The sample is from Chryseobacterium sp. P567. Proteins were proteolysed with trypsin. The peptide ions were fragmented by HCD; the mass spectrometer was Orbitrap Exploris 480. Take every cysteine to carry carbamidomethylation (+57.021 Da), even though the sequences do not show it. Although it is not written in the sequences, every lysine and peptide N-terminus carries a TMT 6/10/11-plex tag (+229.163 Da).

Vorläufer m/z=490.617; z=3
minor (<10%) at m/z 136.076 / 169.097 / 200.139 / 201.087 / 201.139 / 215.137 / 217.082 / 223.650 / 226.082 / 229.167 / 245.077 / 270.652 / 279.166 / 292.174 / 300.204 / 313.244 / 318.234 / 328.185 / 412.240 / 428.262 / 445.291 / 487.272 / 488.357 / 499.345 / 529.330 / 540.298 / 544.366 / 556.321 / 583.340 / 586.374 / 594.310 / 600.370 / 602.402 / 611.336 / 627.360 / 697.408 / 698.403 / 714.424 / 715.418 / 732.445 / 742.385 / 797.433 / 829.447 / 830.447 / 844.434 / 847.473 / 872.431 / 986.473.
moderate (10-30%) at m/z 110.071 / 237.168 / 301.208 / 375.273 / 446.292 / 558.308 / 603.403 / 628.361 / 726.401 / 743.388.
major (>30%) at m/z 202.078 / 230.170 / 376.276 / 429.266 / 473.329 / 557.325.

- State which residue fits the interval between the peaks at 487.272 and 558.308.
  Observed 71.036, residue mass 71.037, matched to alanine (A).

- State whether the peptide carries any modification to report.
  No, none.

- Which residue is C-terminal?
  K (lysine).

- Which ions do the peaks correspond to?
  376.276 → y1
473.329 → y2
237.168 → y2++
544.366 → y3
556.321 → y10++
487.272 → b3
558.308 → b4
726.401 → b6
797.433 → b7
540.298 → b4-H2O
698.403 → a6
230.170 → whole tag

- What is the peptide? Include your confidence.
  - EGAAPAAEAPK, probability 0.99

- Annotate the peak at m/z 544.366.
  The signal at m/z 544.366 corresponds to y3, namely the last 3 residues (APK), charge 1+.

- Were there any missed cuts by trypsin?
  Count: 0.

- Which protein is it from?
  Dihydrolipoyllysine-residue succinyltransferase component of 2-oxoglutarate dehydrogenase complex (AOB46_13240, A0A0N0ZWC3, Chryseobacterium indologenes), residues 84 to 94 (not unique: other genes encoding it, 1).